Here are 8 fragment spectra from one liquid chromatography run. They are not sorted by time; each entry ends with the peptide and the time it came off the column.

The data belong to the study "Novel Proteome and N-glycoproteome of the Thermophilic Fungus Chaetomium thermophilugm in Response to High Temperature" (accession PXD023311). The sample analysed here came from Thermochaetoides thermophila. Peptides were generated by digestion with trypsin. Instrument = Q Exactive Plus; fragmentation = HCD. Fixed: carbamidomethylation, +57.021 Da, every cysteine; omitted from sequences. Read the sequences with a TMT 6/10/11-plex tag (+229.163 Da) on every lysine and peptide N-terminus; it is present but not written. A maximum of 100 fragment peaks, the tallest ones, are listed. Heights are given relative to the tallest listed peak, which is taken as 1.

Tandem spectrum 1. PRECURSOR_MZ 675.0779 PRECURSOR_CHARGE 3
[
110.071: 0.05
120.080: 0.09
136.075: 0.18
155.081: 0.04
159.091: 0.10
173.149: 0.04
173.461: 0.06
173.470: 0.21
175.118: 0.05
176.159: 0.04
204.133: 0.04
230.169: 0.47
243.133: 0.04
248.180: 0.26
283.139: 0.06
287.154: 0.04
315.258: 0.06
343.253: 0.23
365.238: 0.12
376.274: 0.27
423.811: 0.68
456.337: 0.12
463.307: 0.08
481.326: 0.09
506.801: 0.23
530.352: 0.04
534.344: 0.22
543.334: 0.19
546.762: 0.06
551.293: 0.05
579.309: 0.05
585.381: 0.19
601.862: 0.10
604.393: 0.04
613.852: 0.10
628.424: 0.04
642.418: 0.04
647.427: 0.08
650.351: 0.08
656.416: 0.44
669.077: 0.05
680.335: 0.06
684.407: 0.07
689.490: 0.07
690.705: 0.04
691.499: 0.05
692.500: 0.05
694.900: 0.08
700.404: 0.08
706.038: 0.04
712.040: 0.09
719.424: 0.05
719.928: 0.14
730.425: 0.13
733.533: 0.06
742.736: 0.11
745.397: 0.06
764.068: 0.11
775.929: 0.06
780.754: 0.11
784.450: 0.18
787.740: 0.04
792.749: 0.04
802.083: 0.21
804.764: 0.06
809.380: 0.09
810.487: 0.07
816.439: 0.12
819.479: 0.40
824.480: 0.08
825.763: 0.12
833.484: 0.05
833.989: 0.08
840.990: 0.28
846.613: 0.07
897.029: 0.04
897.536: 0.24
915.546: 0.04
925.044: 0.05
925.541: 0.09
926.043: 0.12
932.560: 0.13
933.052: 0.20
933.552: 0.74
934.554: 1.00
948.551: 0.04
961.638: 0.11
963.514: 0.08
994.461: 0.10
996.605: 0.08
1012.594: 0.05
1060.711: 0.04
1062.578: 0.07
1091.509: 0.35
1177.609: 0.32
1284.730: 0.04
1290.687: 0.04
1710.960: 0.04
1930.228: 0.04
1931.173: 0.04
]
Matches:
1. LLEACFVDLKK | confident
Explained peaks: 423.811 = y3(2+), 230.169 = whole tag, 656.416 = b4, 1177.609 = b8, 840.990 = y10(2+), 376.274 = y1, 343.253 = b1, 585.381 = b3, 784.450 = y9(2+), 719.928 = y8(2+), 456.337 = b2, 816.439 = b5, 961.638 = y4, 120.080 = imm. F, 481.326 = y4(2+), 963.514 = b6, 824.480 = b10(2+), 684.407 = y7(2+), 1062.578 = b7, 846.613 = y3, 315.258 = a1, 733.533 = y2, 775.929 = y9-17(2+), 669.077 = prec-18(3+), 1060.711 = y5, 604.393 = y6(2+), 628.424 = a4, 1290.687 = b9
Probable co-eluting peptide: ALEIYLPGQEEVYNR (3+, m/z 675.03): 175.118 = y1, 543.334 = b3, 551.293 = y4, 680.335 = y5, 809.380 = y6, 819.479 = b5, 932.560 = b6, 994.461 = y8, 1091.509 = y9
Retention time: 29.3 min

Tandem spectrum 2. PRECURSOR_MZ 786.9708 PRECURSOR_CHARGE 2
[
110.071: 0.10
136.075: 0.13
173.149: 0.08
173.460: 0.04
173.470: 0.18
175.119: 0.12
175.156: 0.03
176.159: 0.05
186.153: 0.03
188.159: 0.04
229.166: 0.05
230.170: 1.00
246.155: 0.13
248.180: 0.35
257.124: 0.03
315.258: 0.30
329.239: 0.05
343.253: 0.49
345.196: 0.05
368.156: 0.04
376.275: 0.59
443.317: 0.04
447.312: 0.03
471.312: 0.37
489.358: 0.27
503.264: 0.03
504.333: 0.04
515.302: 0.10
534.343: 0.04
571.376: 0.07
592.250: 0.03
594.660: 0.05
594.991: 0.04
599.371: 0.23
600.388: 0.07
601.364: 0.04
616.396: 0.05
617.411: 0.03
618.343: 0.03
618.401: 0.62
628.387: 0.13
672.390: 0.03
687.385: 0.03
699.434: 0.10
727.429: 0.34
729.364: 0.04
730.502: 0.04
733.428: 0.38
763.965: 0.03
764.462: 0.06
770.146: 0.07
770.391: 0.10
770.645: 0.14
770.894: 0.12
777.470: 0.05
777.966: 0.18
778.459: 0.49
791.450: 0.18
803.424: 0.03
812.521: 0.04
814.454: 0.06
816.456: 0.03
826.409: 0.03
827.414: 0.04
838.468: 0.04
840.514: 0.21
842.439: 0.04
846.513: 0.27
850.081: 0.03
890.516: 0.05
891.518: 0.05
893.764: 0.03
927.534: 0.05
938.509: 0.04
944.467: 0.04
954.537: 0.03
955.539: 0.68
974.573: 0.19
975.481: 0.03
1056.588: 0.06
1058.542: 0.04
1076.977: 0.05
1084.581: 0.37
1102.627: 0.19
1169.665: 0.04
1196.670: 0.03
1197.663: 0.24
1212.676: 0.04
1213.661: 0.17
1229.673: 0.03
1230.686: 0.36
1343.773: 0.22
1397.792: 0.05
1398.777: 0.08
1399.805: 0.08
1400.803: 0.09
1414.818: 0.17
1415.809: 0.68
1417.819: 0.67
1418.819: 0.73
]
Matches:
1. IQQQIDELK | confident
Explained peaks: 230.170 = whole tag, 955.539 = b6, 618.401 = y3, 376.275 = y1, 343.253 = b1, 778.459 = prec-17(2+), 733.428 = y4, 471.312 = b2, 1084.581 = b7, 1230.686 = y8, 727.429 = b4, 315.258 = a1, 489.358 = y2, 846.513 = y5, 1197.663 = b8, 599.371 = b3, 840.514 = b5, 1102.627 = y7, 974.573 = y6, 777.966 = prec-18(2+), 1213.661 = y8-17, 699.434 = a4, 600.388 = y3-18, 571.376 = a3, 1056.588 = a7, 938.509 = b6-17, 1212.676 = y8-18, 443.317 = a2, 812.521 = a5, 1169.665 = a8, 257.124 = internal QQ
Probable co-eluting peptide: DTGPEIILQK (2+, m/z 786.47): 503.264 = b3, 504.333 = y2, 729.364 = b5, 730.502 = y4, 842.439 = b6, 1196.670 = b9
Retention time: 23.4 min

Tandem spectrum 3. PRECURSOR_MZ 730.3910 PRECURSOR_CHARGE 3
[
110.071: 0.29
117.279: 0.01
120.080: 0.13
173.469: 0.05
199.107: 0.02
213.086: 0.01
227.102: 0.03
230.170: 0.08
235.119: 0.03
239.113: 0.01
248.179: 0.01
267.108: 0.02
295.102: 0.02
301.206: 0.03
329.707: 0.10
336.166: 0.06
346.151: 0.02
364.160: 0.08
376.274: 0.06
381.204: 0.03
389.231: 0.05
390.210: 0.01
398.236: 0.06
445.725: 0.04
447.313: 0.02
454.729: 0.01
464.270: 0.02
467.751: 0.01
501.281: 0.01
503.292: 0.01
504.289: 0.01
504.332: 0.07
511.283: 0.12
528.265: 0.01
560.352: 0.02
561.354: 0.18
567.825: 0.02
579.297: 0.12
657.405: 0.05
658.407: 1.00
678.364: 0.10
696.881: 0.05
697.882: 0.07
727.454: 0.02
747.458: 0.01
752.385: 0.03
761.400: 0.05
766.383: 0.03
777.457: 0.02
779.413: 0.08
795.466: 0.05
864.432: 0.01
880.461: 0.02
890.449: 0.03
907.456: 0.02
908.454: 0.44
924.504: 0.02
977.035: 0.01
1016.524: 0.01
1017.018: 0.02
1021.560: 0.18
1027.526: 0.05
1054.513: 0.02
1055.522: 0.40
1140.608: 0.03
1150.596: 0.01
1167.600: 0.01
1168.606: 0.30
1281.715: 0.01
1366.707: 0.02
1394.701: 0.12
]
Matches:
1. AYDVTEFLPEHPGGAK | confident
Explained peaks: 658.407 = y5, 908.454 = b6, 1055.522 = b7, 1168.606 = b8, 110.071 = imm. H, 561.354 = y4, 1021.560 = y8, 120.080 = imm. F, 511.283 = y8(2+), 579.297 = b3, 1394.701 = b10, 329.707 = y5(2+), 678.364 = b4, 364.160 = internal PEH, 230.170 = whole tag, 779.413 = b5, 504.332 = y3, 376.274 = y1, 398.236 = y6(2+), 696.881 = y11-18(2+), 795.466 = y6, 1027.526 = a7, 761.400 = b5-18, 227.102 = internal PE, 890.449 = b6-18, 766.383 = b11(2+), 1140.608 = a8, 235.119 = internal HP, 301.206 = b1, 346.151 = internal PEH-18, 267.108 = internal EH, 924.504 = y7, 880.461 = a6, 1366.707 = a10, 464.270 = b2, 199.107 = internal PE-28, 907.456 = b15(2+), 447.313 = y2, 567.825 = y9(2+), 1150.596 = b8-18, 239.113 = internal EH-28, 1281.715 = y10
Retention time: 25.4 min

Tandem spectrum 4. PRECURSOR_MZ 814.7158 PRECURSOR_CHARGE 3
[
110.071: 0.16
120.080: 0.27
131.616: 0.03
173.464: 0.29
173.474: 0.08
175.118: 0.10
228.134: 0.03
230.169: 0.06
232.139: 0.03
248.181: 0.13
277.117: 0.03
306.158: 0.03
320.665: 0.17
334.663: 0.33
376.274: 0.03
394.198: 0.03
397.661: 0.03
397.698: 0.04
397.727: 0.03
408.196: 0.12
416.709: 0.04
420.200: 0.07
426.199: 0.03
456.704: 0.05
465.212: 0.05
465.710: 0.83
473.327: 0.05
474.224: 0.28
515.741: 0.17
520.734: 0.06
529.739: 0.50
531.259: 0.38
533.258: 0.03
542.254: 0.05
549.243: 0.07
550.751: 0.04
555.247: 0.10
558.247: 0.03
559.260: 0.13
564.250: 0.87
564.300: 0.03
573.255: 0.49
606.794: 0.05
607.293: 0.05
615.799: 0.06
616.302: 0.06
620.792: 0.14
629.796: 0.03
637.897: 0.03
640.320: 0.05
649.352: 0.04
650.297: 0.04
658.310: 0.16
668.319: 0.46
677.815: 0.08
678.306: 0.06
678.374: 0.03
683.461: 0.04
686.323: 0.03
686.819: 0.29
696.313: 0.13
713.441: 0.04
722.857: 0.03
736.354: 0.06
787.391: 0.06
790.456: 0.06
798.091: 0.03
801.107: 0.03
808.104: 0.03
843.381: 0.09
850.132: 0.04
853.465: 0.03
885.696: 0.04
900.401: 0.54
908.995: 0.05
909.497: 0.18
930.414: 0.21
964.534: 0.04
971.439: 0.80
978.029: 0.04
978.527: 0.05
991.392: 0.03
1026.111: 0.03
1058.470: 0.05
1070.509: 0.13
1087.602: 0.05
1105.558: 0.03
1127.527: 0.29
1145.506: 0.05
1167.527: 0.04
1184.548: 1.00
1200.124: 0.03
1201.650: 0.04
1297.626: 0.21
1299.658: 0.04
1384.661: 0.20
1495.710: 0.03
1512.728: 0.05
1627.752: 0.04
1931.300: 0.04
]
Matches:
1. EGDHFDQSLGGVAGFFENMR | confident
Explained peaks: 1184.548 = y11, 564.250 = b8-18(2+), 465.710 = b6(2+), 971.439 = y8, 900.401 = y7, 529.739 = b7(2+), 573.255 = b8(2+), 668.319 = b4, 531.259 = b3, 334.663 = b4(2+), 1127.527 = y10, 686.819 = b11(2+), 120.080 = imm. F, 930.414 = b6, 1297.626 = y12, 1384.661 = y13, 658.310 = b10(2+), 110.071 = imm. H, 620.792 = b9-18(2+), 696.313 = y5, 1070.509 = y9, 408.196 = b5(2+), 175.118 = y1, 843.381 = y6, 677.815 = b11-18(2+), 549.243 = y4, 420.200 = y3, 678.306 = y5-18, 230.169 = whole tag, 520.734 = b7-18(2+), 736.354 = b12(2+), 456.704 = b6-18(2+), 640.320 = y12-18(2+), 1512.728 = y14, 1145.506 = b8, 1058.470 = b7, 1167.527 = y11-17, 1627.752 = y15, 629.796 = b9(2+), 277.117 = internal FE, 228.134 = internal LGG, 306.158 = y2
Retention time: 32.4 min

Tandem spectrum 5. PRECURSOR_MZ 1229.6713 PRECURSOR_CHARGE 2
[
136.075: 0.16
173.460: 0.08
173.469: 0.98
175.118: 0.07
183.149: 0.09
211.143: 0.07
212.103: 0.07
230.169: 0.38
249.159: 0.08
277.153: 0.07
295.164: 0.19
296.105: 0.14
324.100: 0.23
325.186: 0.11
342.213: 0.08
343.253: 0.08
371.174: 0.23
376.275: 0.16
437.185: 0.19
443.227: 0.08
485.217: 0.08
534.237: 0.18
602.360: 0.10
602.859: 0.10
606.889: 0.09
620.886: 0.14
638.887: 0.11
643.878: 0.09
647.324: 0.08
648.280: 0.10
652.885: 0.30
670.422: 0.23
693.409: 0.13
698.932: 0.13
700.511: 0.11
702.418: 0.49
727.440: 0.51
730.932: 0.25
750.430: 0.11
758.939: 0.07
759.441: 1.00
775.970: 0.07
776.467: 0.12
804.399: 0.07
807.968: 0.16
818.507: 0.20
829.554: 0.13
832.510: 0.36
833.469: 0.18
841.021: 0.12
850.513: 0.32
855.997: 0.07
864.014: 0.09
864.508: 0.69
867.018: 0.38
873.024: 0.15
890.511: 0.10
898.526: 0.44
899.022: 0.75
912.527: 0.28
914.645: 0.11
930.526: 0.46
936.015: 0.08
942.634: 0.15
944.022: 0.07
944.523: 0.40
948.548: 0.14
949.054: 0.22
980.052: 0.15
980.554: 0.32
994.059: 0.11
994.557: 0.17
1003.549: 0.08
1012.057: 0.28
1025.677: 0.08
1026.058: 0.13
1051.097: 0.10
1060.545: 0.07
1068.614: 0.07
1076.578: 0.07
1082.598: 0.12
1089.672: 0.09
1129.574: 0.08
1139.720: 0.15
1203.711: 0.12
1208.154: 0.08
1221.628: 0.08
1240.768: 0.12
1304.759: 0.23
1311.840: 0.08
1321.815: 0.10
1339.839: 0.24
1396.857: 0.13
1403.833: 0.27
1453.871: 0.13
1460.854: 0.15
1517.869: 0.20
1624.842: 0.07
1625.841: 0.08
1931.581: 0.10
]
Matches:
1. IKELM(+15.99)NTVGGPLCYIYI | confident
Explained peaks: 759.441 = b10(2+), 864.508 = b12(2+), 702.418 = b8(2+), 944.523 = b13(2+), 230.169 = whole tag, 1403.833 = b8, 730.932 = b9(2+), 1339.839 = b8-64, 1304.759 = b7, 371.174 = internal PLC, 1517.869 = b10, 295.164 = y2, 437.185 = internal LCY, 534.237 = internal PLCY, 807.968 = b11(2+), 136.075 = imm. Y, 1139.720 = b6-64, 1460.854 = b9, 942.634 = b4, 829.554 = b3, 1026.058 = b14(2+), 693.409 = b8-18(2+), 1453.871 = b10-64, 1396.857 = b9-64, 1203.711 = b6, 1240.768 = b7-64, 1082.598 = b15(2+), 700.511 = b2, 914.645 = a4, 325.186 = internal GGPL, 750.430 = b10-18(2+), 1089.672 = b5, 936.015 = b13-17(2+), 343.253 = b1, 647.324 = internal PLCYI, 1025.677 = b5-64, 212.103 = internal GGP, 277.153 = y2-18, 855.997 = b12-17(2+)
Retention time: 34.1 min

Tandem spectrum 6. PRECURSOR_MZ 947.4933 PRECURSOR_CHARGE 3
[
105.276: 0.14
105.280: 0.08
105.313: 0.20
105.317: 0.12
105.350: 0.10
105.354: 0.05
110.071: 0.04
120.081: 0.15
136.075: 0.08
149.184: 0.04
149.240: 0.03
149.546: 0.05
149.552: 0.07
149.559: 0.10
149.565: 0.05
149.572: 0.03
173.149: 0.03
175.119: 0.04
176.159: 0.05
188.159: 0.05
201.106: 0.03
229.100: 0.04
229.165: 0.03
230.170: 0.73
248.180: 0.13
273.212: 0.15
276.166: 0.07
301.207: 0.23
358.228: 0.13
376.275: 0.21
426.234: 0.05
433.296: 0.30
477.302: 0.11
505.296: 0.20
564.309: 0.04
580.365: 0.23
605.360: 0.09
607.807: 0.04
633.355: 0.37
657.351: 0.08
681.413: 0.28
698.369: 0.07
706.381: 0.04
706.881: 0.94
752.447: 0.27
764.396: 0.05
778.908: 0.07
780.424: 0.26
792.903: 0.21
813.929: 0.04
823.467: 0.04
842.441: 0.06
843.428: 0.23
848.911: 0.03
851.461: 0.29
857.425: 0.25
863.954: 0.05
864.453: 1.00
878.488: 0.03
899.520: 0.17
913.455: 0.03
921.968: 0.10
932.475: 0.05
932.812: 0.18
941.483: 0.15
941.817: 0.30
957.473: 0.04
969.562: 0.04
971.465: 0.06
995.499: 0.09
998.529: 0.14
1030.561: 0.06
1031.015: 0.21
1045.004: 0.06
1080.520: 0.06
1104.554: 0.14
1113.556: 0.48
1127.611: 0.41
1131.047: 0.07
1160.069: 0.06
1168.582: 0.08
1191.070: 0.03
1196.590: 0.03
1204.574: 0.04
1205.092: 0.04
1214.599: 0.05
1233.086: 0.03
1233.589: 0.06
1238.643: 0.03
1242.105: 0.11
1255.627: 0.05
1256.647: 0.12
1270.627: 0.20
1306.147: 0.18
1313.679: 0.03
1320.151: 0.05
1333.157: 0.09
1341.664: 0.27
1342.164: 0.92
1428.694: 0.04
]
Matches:
1. AGFQFAFDTVDREPMFATFGK | fairly confident
Explained peaks: 864.453 = y13(2+), 706.881 = y10(2+), 230.170 = whole tag, 1113.556 = b8, 1127.611 = y8, 633.355 = b4, 433.296 = y2, 941.817 = prec-17(3+), 851.461 = b6, 681.413 = y4, 752.447 = y5, 780.424 = b5, 857.425 = b13(2+), 580.365 = y3, 301.207 = b1, 792.903 = b12(2+), 376.275 = y1, 1031.015 = y16(2+), 505.296 = b3, 1270.627 = y20(2+), 899.520 = y6, 273.212 = a1, 941.483 = prec-18(3+), 120.081 = imm. F, 1104.554 = y17(2+), 998.529 = b7, 358.228 = b2, 1256.647 = y9, 477.302 = a3, 1242.105 = y19(2+), 921.968 = y14(2+), 995.499 = y15(2+), 605.360 = a4, 1168.582 = y18(2+), 1131.047 = b18(2+), 698.369 = y10-17(2+), 1160.069 = y18-17(2+), 1045.004 = b16(2+), 1233.589 = b20(2+) M+1, 1080.520 = b17(2+), 971.465 = b15(2+), 1030.561 = y7, 1214.599 = b9, 764.396 = y11(2+), 823.467 = a6, 229.100 = internal PM, 813.929 = y12(2+), 1428.694 = b11, 564.309 = y8(2+), 1204.574 = b19(2+), 201.106 = internal PM-28, 1233.086 = b20(2+), 1238.643 = y9-18, 913.455 = y14-17(2+), 848.911 = b13-17(2+), 1313.679 = b10, 1196.590 = b9-18
Retention time: 33.5 min

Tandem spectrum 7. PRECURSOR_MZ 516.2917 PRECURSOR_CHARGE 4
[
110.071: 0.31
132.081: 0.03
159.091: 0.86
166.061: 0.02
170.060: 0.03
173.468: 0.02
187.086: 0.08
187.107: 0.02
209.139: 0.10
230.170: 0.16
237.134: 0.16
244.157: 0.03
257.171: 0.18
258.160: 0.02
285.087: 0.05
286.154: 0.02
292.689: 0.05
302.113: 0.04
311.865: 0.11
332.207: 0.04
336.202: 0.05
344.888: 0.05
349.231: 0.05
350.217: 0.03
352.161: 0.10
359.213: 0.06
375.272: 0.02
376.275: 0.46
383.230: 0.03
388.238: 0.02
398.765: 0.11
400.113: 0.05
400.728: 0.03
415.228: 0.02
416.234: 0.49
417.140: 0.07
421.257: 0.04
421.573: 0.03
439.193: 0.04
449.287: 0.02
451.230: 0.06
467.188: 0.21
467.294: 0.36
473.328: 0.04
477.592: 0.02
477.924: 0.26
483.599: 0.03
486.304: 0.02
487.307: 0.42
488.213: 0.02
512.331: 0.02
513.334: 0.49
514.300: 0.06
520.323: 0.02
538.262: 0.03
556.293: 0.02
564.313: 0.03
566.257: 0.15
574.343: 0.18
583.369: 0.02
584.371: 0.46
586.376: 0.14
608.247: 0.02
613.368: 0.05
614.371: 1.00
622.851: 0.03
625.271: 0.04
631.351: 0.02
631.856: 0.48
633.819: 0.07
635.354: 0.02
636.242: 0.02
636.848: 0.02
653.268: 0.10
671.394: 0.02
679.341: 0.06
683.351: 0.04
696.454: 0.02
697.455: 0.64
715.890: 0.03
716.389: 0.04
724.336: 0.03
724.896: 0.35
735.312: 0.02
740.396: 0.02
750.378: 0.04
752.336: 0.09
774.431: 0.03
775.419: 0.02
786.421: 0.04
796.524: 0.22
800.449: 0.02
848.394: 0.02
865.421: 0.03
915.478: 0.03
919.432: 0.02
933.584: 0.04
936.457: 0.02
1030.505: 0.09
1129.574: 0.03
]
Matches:
1. EGVVWDDVHVLAHK | confident
Explained peaks: 614.371 = b4, 159.091 = imm. W, 697.455 = y4, 416.234 = b2, 513.334 = y2, 631.856 = y9(2+), 376.275 = y1, 584.371 = y3, 487.307 = a3, 467.294 = y6(2+), 724.896 = y10(2+), 110.071 = imm. H, 796.524 = y5, 467.188 = internal DDVH, 574.343 = y8(2+), 257.171 = y2(2+), 237.134 = internal VH, 230.170 = whole tag, 586.376 = a4, 398.765 = y5(2+), 311.865 = y6(3+), 352.161 = internal DVH, 209.139 = internal VH-28, 1030.505 = b7, 633.819 = b9(2+), 417.140 = internal WDD, 359.213 = b1, 451.230 = internal DVHV, 292.689 = y3(2+), 344.888 = y7(3+), 349.231 = y4(2+), 336.202 = internal VHV, 302.113 = internal WD, 933.584 = y6, 716.389 = y10-17(2+), 421.257 = internal HVLA, 683.351 = b10(2+), 915.478 = b6, 383.230 = y8(3+), 622.851 = y9-18(2+), 350.217 = internal HVL, 715.890 = y10-18(2+), 1129.574 = b8, 483.599 = y10(3+), 421.573 = y9(3+), 774.431 = y11(2+), 286.154 = internal VW, 258.160 = internal VW-28, 800.449 = b5, 775.419 = b12(2+), 388.238 = a2, 449.287 = internal VHVL
Retention time: 24.2 min

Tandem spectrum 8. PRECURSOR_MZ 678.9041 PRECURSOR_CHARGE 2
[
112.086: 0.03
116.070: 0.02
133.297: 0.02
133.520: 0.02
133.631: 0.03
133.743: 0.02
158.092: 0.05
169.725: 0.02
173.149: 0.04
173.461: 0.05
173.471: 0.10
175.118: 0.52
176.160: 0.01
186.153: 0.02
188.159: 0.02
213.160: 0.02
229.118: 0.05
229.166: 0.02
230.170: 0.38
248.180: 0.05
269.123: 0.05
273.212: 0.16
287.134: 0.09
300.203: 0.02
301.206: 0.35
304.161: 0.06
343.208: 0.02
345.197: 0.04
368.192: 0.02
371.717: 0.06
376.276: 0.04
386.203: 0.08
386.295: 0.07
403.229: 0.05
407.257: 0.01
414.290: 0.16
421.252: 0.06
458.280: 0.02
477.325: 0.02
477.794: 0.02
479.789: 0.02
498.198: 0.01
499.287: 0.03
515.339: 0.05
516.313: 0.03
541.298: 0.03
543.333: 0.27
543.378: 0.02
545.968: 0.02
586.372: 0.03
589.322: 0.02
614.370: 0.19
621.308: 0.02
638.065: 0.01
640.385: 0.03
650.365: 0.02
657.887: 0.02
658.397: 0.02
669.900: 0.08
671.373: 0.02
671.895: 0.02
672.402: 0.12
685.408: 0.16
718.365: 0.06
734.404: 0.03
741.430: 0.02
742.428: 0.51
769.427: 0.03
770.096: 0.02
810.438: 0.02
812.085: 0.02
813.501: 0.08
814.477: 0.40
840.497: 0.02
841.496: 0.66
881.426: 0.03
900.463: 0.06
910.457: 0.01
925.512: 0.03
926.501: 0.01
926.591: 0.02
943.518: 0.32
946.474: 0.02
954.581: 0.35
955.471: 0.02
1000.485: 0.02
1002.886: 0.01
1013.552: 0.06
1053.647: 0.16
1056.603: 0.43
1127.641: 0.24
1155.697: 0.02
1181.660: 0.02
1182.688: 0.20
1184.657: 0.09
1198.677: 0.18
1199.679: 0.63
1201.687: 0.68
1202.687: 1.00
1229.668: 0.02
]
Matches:
1. ALEAAGVIVER | confident
Explained peaks: 841.496 = b7, 175.118 = y1, 742.428 = b6, 1056.603 = y10, 814.477 = y8, 230.170 = whole tag, 301.206 = b1, 954.581 = b8, 943.518 = y9, 543.333 = b3, 1182.688 = b10, 614.370 = b4, 414.290 = b2, 273.212 = a1, 1053.647 = b9, 685.408 = b5, 672.402 = y6, 287.134 = y2-17, 386.203 = y3-17, 669.900 = prec-18(2+), 813.501 = a7, 386.295 = a2, 304.161 = y2, 229.118 = internal VE, 515.339 = a3, 403.229 = y3, 158.092 = y1-17, 499.287 = y4-17, 112.086 = imm. R-17, 516.313 = y4, 925.512 = y9-18, 586.372 = a4, 213.160 = internal VI, 926.591 = a8
Probable co-eluting peptide: DLMEYTK (2+, m/z 679.38): 376.276 = y1, 458.280 = b2, 477.325 = y2, 589.322 = b3, 640.385 = y3, 718.365 = b4, 769.427 = y4, 881.426 = b5, 900.463 = y5, 1013.552 = y6
Retention time: 21.9 min